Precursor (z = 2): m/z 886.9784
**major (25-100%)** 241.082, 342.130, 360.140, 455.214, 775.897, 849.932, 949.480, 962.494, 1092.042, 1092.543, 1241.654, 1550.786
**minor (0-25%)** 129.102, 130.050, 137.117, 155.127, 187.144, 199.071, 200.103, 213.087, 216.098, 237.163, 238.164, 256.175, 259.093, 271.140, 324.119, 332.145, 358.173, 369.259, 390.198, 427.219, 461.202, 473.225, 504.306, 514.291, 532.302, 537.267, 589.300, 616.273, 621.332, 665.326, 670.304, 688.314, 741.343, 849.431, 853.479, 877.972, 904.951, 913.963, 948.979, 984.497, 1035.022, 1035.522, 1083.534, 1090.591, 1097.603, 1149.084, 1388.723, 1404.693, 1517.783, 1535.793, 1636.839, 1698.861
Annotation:
  137.117 y(1)-H2O
  155.127 y(1)
  238.164 b(2)
  256.175 y(2)
  369.259 y(3)
  504.306 a(4)
  514.291 b(4)-H2O
  532.302 b(4)
  621.332 y(11)^2
  877.972 parent-H2O^2
  1241.654 y(11)
  1388.723 y(12)
  1404.693 b(12)
  1517.783 b(13)
  1535.793 y(13)
  1636.839 y(14)
Sequences that fit: {"K[+8.0142]TFFPEEISSMVLTK[+8.0142]": "confident"}
Modified residues: a heavy SILAC label on K1 and a heavy SILAC label on K15 | Calculated mass: 1771.9401 Da | Error: +1.2 ppm | Matched intensity: 22% | Precursor neutral mass: 1771.942 Da | Stretches of unproven order: P5-V12

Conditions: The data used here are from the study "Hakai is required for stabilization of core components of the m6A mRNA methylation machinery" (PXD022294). Sample organism: Drosophila melanogaster. Recorded for this sample: strain: S2R+; material: cells; silac mix: Hakai knockdown (heavy) vs lacZ control knockdown (light), forward. Enzyme used for proteolysis: trypsin. How were the spectra acquired? On Q Exactive Plus, using HCD.